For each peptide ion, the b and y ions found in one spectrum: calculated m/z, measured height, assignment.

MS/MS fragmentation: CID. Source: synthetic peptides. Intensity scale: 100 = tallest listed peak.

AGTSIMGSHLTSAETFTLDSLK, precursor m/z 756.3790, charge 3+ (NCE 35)
#1 722.840[100%] (b15(2+))
#2 919.454[89%] (y17(2+))
#3 676.388[82%] (y6)
#4 713.377[80%] (y13(2+))
#5 823.456[77%] (y7)
#6 672.317[73%] (b14(2+))
#7 924.504[70%] (y8)
#8 960.954[55%] (b19(2+))
#9 1053.546[52%] (y9)
#10 462.256[39%] (y4)
#11 1004.470[39%] (b20(2+))
#12 528.761[34%] (b11(2+))
#13 575.340[32%] (y5)
#14 846.898[32%] (b17(2+))
#15 853.933[32%] (y16(2+))
#16 1061.012[32%] (b21(2+))
#17 975.996[30%] (y18(2+))
#18 1019.512[27%] (y19(2+))
#19 1056.514[27%] (b11)
#20 796.375[25%] (b16(2+))
#21 1211.615[23%] (y11)
#22 656.835[20%] (y12(2+))
#23 903.441[20%] (b18(2+))
#24 1124.583[20%] (y10)
#25 781.907[18%] (y14(2+))
#26 572.277[16%] (b12(2+))
#27 606.311[16%] (y11(2+))
#28 705.324[16%] (b8)
#29 412.232[14%] (y7(2+))
#30 955.467[14%] (b10)
#31 430.230[11%] (b5)
#32 462.755[11%] (y8(2+))
#33 1143.546[11%] (b12)
#34 347.229[9%] (y3)
#35 478.237[9%] (b10(2+))
#36 561.270[9%] (b6)
#37 607.795[9%] (b13(2+))
#38 618.292[9%] (b7)
#39 842.383[9%] (b9)
#40 1070.036[9%] (y20(2+))
#41 1214.583[9%] (b13)
#42 421.695[7%] (b9(2+))
#43 527.277[7%] (y9(2+))
#44 562.795[7%] (y10(2+))
#45 825.423[7%] (y15(2+))
#46 230.114[5%] (b3)
#47 260.197[5%] (y2)
#48 288.174[5%] (y5(2+))
#49 338.697[5%] (y6(2+))
#50 1098.546[5%] (y21(2+))
#51 1343.626[5%] (b14)
#52 317.146[2%] (b4)
#53 1425.747[2%] (y13)

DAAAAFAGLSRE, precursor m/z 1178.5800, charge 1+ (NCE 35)
#1 1063.553[100%] (y11)
#2 1031.527[14%] (b11)
#3 992.516[3%] (y10)
#4 547.251[2%] (b6)
#5 561.299[2%] (y5)
#6 779.405[2%] (y7)
#7 850.442[2%] (y8)
#8 921.479[2%] (y9)
#9 632.336[1%] (y6)
#10 675.310[1%] (b8)
#11 788.394[1%] (b9)

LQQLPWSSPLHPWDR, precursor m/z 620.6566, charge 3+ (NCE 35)
#1 689.339[100%] (y11(2+))
#2 809.910[88%] (y13(2+))
#3 745.881[27%] (y12(2+))
#4 483.293[14%] (b4)
#5 242.150[11%] (b2)
#6 370.208[11%] (b3)
#7 460.741[4%] (y7(2+))
#8 547.773[3%] (y9(2+))
#9 573.278[3%] (y4)
#10 640.812[3%] (y10(2+))
#11 504.257[2%] (y8(2+))
#12 644.346[2%] (b11(2+))
#13 355.672[1%] (y5(2+))
#14 710.337[1%] (y5)
#15 843.425[1%] (b14(2+))
#16 920.474[1%] (y7)
#17 1094.538[1%] (y9)

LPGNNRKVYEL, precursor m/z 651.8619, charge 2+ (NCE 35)
#1 595.320[100%] (y10(2+))
#2 586.315[72%] (b10(2+))
#3 521.793[38%] (b9(2+))
#4 879.516[29%] (b8)
#5 546.793[22%] (y9(2+))
#6 1092.580[11%] (y9)
#7 780.448[10%] (b7)
#8 1042.579[10%] (b9)
#9 440.262[8%] (b8(2+))
#10 424.208[6%] (y3)
#11 518.283[4%] (y8(2+))
#12 921.515[4%] (y7)
#13 496.251[3%] (b5)
#14 523.276[3%] (y4)
#15 1035.558[3%] (y8)
#16 261.145[2%] (y2)
#17 390.727[2%] (b7(2+))
#18 461.261[2%] (y7(2+))
#19 807.472[2%] (y6)
#20 1189.632[2%] (y10)
#21 211.144[1%] (b2)
#22 268.166[1%] (b3)
#23 404.240[1%] (y6(2+))

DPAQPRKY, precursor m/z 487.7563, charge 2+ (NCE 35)
#1 430.243[100%] (y7(2+))
#2 563.330[10%] (y4)
#3 381.716[5%] (y6(2+))
#4 412.183[4%] (b4)
#5 691.389[4%] (y5)
#6 284.124[3%] (b3)
#7 397.219[2%] (b7(2+))
#8 762.426[1%] (y6)

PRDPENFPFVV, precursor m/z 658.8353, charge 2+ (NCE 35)
#1 600.296[100%] (b10(2+))
#2 550.762[56%] (b9(2+))
#3 856.395[55%] (b7)
#4 461.276[31%] (y4)
#5 1100.516[16%] (b9)
#6 709.326[12%] (b6)
#7 595.283[11%] (b5)
#8 608.344[11%] (y5)
#9 217.155[9%] (y2)
#10 477.227[9%] (b8(2+))
#11 254.161[5%] (b2)
#12 369.188[4%] (b3)
#13 948.483[3%] (y8)
#14 428.701[2%] (b7(2+))
#15 722.387[2%] (y6)
#16 953.448[2%] (b8)
#17 1063.510[2%] (y9)
#18 1199.584[2%] (b10)
#19 355.167[1%] (b6(2+))

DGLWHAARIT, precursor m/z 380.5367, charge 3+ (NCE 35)
#1 427.735[100%] (y7(2+))
#2 484.277[27%] (y8(2+))
#3 334.696[10%] (y6(2+))
#4 286.140[5%] (b3)
#5 512.788[4%] (y9(2+))
#6 531.325[4%] (y5)
#7 173.056[3%] (b2)

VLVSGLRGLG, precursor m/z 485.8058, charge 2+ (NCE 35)
#1 758.452[100%] (y8)
#2 659.383[75%] (y7)
#3 213.160[61%] (b2)
#4 448.290[56%] (b9(2+))
#5 572.352[28%] (y6)
#6 379.730[24%] (y8(2+))
#7 312.228[22%] (b3)
#8 399.260[21%] (b4)
#9 725.467[12%] (b7)
#10 515.330[11%] (y5)
#11 402.246[10%] (y4)
#12 436.272[7%] (y9(2+))
#13 456.282[7%] (b5)
#14 569.366[6%] (b6)
#15 246.145[4%] (y3)
#16 391.748[4%] (b8(2+))
#17 782.488[4%] (b8)
#18 871.536[4%] (y9)
#19 189.123[1%] (y2)

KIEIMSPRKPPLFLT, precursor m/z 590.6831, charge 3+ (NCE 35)
#1 821.473[100%] (y14(2+))
#2 542.321[96%] (b9(2+))
#3 764.931[72%] (y13(2+))
#4 769.450[22%] (b13(2+))
#5 825.992[20%] (b14(2+))
#6 700.410[15%] (y12(2+))
#7 493.302[11%] (y4)
#8 687.408[7%] (y6)
#9 695.916[5%] (b12(2+))
#10 233.150[4%] (y2)
#11 643.868[4%] (y11(2+))
#12 534.832[3%] (y9(2+))
#13 639.374[3%] (b11(2+))
#14 702.385[3%] (b6)
#15 242.186[2%] (b2)
#16 478.273[2%] (b8(2+))
#17 484.313[2%] (b4)
#18 615.353[2%] (b5)
#19 371.229[1%] (b3)
#20 955.539[1%] (b8)

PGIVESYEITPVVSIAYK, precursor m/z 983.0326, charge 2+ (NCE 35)
#1 876.519[100%] (y8)
#2 1090.651[73%] (y10)
#3 1219.693[62%] (y11)
#4 1469.789[44%] (y13)
#5 875.415[40%] (b8)
#6 1089.546[40%] (b10)
#7 1382.757[34%] (y12)
#8 581.329[25%] (y5)
#9 496.277[20%] (b5)
#10 1598.831[19%] (y14)
#11 1384.736[16%] (b13)
#12 680.398[15%] (y6)
#13 1471.768[13%] (b14)
#14 934.506[12%] (y17(2+))
#15 746.372[11%] (b7)
#16 583.309[10%] (b6)
#17 988.499[10%] (b9)
#18 381.213[8%] (y3)
#19 977.567[8%] (y9)
#20 1285.667[8%] (b12)
#21 367.234[7%] (b4)
#22 849.453[7%] (y15(2+))
#23 1697.900[6%] (y15)
#24 779.466[5%] (y7)
#25 1655.889[5%] (b16)
#26 310.176[3%] (y2)
#27 494.297[3%] (y4)
#28 610.350[2%] (y11(2+))
#29 1584.852[2%] (b15)
#30 691.882[1%] (y12(2+))
#31 1186.599[1%] (b11)
#32 1818.952[1%] (b17)

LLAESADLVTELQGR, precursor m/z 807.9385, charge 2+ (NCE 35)
#1 703.373[100%] (y6)
#2 473.283[39%] (y4)
#3 912.504[38%] (b9)
#4 1030.553[32%] (y9)
#5 602.326[30%] (y5)
#6 802.442[29%] (y7)
#7 1188.622[25%] (y11)
#8 1383.737[21%] (b13)
#9 915.526[17%] (y8)
#10 1101.590[17%] (y10)
#11 360.199[16%] (y3)
#12 1142.594[16%] (b11)
#13 700.351[15%] (b7)
#14 1255.678[15%] (b12)
#15 1013.551[14%] (b10)
#16 694.854[13%] (y13(2+))
#17 1388.702[9%] (y13)
#18 585.324[8%] (b6)
#19 1317.664[7%] (y12)
#20 427.255[6%] (b4)
#21 232.140[5%] (y2)
#22 751.396[3%] (y14(2+))
#23 813.435[3%] (b8)
#24 1440.758[3%] (b14)
#25 298.213[2%] (b3)
#26 514.287[2%] (b5)
#27 659.336[2%] (y12(2+))

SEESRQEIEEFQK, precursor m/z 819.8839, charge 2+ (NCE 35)
#1 1217.528[100%] (b10)
#2 647.325[80%] (y10(2+))
#3 1088.485[80%] (b9)
#4 711.847[63%] (y11(2+))
#5 959.443[61%] (b8)
#6 1364.596[60%] (b11)
#7 846.359[48%] (b7)
#8 1492.655[41%] (b12)
#9 551.282[38%] (y4)
#10 680.325[32%] (y5)
#11 422.240[28%] (y3)
#12 793.409[26%] (y6)
#13 609.268[17%] (b10(2+))
#14 589.258[13%] (b5)
#15 717.316[12%] (b6)
#16 922.452[8%] (y7)
#17 1050.510[8%] (y8)
#18 682.802[7%] (b11(2+))
#19 776.368[7%] (y12(2+))
#20 275.171[6%] (y2)
#21 746.831[5%] (b12(2+))
#22 544.746[4%] (b9(2+))
#23 346.124[3%] (b3)
#24 603.809[3%] (y9(2+))
#25 423.683[2%] (b7(2+))
#26 1293.643[2%] (y10)
#27 1422.686[2%] (y11)
#28 480.225[1%] (b8(2+))

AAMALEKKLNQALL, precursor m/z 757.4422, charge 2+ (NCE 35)
#1 691.895[100%] (b13(2+))
#2 799.504[43%] (y7)
#3 635.353[35%] (b12(2+))
#4 585.366[29%] (y10(2+))
#5 927.599[26%] (y8)
#6 620.885[25%] (y11(2+))
#7 956.560[25%] (b9)
#8 587.286[23%] (b6)
#9 458.243[20%] (b5)
#10 686.405[20%] (y12(2+))
#11 1056.641[19%] (y9)
#12 599.834[17%] (b11(2+))
#13 345.159[13%] (b4)
#14 843.476[13%] (b8)
#15 1070.603[10%] (b10)
#16 274.122[8%] (b3)
#17 721.924[8%] (y13(2+))
#18 400.255[7%] (y7(2+))
#19 671.409[7%] (y6)
#20 1169.725[7%] (y10)
#21 1240.762[6%] (y11)
#22 444.282[5%] (y4)
#23 478.784[5%] (b9(2+))
#24 558.325[5%] (y5)
#25 715.381[5%] (b7)
#26 316.223[4%] (y3)
#27 535.805[4%] (b10(2+))
#28 1198.661[4%] (b11)
#29 358.194[2%] (b7(2+))
#30 464.303[2%] (y8(2+))
#31 1269.698[2%] (b12)

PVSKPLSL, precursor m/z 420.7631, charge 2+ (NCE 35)
#1 644.398[100%] (y6)
#2 197.128[23%] (b2)
#3 743.466[14%] (y7)
#4 412.255[13%] (b4)
#5 429.271[9%] (y4)
#6 622.392[7%] (b6)
#7 219.134[6%] (y2)
#8 355.216[6%] (b7(2+))
#9 709.424[6%] (b7)
#10 332.218[5%] (y3)
#11 557.366[3%] (y5)
#12 132.102[2%] (y1)
#13 284.160[2%] (b3)
#14 311.700[2%] (b6(2+))